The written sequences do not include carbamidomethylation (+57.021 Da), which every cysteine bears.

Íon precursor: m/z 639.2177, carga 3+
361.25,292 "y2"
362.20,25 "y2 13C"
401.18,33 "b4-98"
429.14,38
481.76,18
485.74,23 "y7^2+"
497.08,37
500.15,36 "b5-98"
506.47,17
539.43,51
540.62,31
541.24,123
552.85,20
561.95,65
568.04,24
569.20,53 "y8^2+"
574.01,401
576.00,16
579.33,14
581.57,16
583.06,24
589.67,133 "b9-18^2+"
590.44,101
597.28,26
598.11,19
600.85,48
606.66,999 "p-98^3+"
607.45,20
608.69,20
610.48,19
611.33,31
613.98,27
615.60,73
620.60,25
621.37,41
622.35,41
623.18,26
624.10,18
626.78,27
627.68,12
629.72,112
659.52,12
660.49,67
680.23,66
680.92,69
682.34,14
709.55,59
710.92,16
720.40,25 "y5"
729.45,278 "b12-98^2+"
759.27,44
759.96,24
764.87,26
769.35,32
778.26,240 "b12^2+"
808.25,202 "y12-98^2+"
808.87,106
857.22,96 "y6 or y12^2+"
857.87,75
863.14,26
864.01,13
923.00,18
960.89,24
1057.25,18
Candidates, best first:
1) AMS[+79.9663]EVT[+79.9663]S[+79.9663]LHEDDWR, probability 95%
Molecular formula: C70H109N20O35P3S
Matched intensity: 52%
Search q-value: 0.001
Observed mass: 1914.631 Da

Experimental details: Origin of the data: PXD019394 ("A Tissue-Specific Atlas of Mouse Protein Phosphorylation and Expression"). Species: Mus musculus. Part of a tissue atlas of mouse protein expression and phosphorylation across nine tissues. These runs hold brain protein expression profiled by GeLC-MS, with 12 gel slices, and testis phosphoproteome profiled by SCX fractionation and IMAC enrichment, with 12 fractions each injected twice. Recorded for this sample: run type: fraction series; material: testis; extract: phosphopeptides, SCX-IMAC enrichment; fraction: 2. Peptides were generated by digestion with trypsin. Data were collected with CID fragmentation on LTQ Orbitrap. Fragment m/z values are accurate only to about 0.5.